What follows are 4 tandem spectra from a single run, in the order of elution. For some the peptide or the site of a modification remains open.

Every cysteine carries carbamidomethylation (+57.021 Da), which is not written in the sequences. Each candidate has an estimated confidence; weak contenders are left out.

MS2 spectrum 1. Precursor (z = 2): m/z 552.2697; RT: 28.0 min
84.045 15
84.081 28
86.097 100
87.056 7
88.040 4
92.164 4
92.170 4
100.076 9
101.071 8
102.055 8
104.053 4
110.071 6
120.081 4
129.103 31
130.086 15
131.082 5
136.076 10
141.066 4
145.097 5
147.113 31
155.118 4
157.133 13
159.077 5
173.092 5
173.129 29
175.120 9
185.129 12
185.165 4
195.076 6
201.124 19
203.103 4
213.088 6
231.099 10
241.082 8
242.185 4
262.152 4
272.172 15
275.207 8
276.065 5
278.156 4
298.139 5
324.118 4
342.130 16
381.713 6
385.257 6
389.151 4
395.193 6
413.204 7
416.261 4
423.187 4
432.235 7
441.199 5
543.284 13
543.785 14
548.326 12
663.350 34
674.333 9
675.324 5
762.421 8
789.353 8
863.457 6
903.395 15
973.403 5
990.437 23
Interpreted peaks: y(1) +R 175.120 | y(2) +P 272.172 | y(3) +L 385.257 | y(5) +CE 674.333 | y(6) +D 789.353 | y(7) +N 903.395 | y(8) +S 990.437 | b(2) +IS 201.124 | y(8)-NH3 973.403 | b(3)-NH3 298.139 | a(2) 173.129 | imm(E-H2O) 84.045 | imm(L/I) 86.097 | imm(N) 87.056 | imm(D) 88.040 | imm(E) 102.055
Interpretation: ISNDCELPR
Certainty: 99%
Lower-ranked matches: none close

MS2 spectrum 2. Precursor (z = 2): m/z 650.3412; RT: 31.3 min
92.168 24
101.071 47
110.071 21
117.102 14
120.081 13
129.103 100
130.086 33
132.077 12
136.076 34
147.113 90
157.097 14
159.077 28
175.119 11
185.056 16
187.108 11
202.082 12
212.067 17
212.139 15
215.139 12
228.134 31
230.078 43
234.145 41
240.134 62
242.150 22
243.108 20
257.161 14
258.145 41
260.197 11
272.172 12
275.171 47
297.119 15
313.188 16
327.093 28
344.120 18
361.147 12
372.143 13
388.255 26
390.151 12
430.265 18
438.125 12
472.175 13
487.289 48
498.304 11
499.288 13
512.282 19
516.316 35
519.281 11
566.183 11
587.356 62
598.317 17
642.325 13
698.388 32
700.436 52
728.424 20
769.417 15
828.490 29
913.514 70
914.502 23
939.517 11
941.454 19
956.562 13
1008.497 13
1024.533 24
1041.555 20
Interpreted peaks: y(1) +K 147.113 | y(2) +Q 275.171 | y(3) +L 388.255 | y(4) +Q 516.316 | y(5) +A 587.356 | y(6) +L 700.436 | y(7) +Q 828.490 | y(8) +Q 956.562 | b(2) +NN(+0.98) 230.078 | b(3) +N 344.120 | b(4) +Q 472.175 | y(1)-H2O 129.103 | y(1)-NH3 130.086 | y(2)-H2O 257.161 | y(2)-NH3 258.145 | y(4)-H2O 498.304 | y(4)-NH3 499.288 | y(8)-NH3 939.517 | b(2)-H2O 212.067 | b(3)-NH3 327.093 | a(2) 202.082 | internal QLA 313.188 | imm(Q) 101.071
Interpretation: NN(+0.98)NQQLAQLQK
Certainty: 50%
Lower-ranked matches: N(+0.98)NNQQLAQLQK, probability 45%

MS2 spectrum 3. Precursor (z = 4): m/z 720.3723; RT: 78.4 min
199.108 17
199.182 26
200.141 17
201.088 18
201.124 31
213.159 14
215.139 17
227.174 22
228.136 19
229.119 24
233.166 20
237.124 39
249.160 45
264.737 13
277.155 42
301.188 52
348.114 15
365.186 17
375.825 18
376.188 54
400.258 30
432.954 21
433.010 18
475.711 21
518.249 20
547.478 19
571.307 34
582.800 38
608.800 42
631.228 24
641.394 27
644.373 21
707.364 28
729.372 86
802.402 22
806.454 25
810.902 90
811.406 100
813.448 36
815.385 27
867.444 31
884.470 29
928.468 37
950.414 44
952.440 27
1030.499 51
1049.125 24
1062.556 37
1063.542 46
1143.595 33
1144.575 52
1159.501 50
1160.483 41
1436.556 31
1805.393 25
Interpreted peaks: y(3) +GPK 301.188 | y(4) +V 400.258 | y(7) +GIA 641.394 | y(10) +DCN 1030.499 | y(11) +L 1143.595 | b(2) +TP 199.108 | b(11)²⁺ 608.800 | b(13)²⁺ +LQ 729.372 | b(14)²⁺ +Y 810.902 | b(15)²⁺ +I 867.444 | internal AVG 228.136 | b(14)²⁺ 13C 811.406
Interpretation: TPPQRPPPQGCLQYILDCNGIAVGPK as its M+2 isotope
Certainty: 75%
Lower-ranked matches: TPPQRPPPQGCLQYILDCN(+0.98)GIAVGPK as its M+1 isotope, probability 15%

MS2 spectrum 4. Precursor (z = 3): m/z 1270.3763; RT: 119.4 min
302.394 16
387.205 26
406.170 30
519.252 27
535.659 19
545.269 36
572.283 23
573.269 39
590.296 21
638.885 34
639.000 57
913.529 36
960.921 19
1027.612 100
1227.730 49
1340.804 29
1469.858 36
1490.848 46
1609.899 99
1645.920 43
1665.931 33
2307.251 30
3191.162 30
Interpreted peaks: y(10) 1027.612 | y(12) +SL 1227.730 | y(13) +I 1340.804 | y(14) +E 1469.858 | y(22) 2307.251 | y(28)²⁺ 1490.848 | y(32)²⁺ 1645.920 | b(4) 406.170 | b(5) +L 519.252 | b(6) +A 590.296 | y(9)-NH3 913.529 | b(6)-H2O 572.283 | b(6)-NH3 573.269
Interpretation: NSFGLAPAAPLQVHVPLSPN(+0.98)QTVEISLPLNTVGSVLK
Certainty: 50%
Lower-ranked matches: NSFGLAPAAPLQVHVPLSPNQ(+0.98)TVEISLPLNTVGSVLK, probability 25%; NSFGLAPAAPLQ(+0.98)VHVPLSPNQTVEISLPLNTVGSVLK, probability 5%

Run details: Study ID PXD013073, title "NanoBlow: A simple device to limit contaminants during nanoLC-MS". Sample source (organism): Mus musculus. Sample conditions: material: brain tryptic digest; dose: 100 ng peptide injected. Protein cleavage by trypsin. Note that the data were acquired on Q Exactive with HCD fragmentation.